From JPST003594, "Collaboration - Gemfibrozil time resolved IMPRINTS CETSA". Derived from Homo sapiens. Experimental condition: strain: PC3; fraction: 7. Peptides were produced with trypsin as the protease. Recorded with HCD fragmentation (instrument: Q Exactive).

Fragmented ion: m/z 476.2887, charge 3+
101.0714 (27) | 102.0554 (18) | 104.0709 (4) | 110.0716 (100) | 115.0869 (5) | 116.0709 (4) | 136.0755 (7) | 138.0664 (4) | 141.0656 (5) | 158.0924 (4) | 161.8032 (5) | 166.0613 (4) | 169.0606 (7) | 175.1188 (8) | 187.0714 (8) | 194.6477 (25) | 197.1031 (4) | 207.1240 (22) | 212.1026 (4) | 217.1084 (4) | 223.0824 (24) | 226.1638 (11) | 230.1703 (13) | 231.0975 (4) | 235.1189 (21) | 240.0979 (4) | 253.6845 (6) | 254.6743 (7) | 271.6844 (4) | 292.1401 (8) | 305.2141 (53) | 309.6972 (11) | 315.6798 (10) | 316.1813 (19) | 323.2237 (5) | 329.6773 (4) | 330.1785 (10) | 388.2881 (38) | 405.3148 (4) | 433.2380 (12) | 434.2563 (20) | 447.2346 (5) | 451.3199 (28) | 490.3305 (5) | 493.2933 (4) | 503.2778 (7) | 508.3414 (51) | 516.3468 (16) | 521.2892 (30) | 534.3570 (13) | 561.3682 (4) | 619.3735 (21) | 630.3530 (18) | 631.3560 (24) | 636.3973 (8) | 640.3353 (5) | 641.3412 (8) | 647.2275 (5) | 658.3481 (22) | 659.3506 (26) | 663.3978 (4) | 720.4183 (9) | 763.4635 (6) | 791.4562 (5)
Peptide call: K(tmtpro)TEGAQGK(tmtpro)
How sure: strong, 85%
Modifications: a TMTpro tag on K1 and a TMTpro tag on K8
Elemental formula: C49[13C]14H109N13[15N]4O19
Monoisotopic mass: 1425.8437 Da
Precursor error: +0.4 ppm
Matched intensity: 33%
Bond coverage: 6 of 7
Source protein: Ribosome-binding protein 1 (RRBP1, Q9P2E9)
Position in protein: 521-528
Peaks accounted for: imm. Q = 101.0714, imm. E = 102.0554, y1²⁺ = 226.1638, y2²⁺ = 254.6743, whole tag = 305.2141, a1 = 405.3148, y1 = 451.3199, y2-H2O = 490.3305, y2 = 508.3414, b2-H2O = 516.3468, b2 = 534.3570, y3-NH3 = 619.3735, y3 = 636.3973, b3 = 663.3978, b4 = 720.4183, a5 = 763.4635, b5 = 791.4562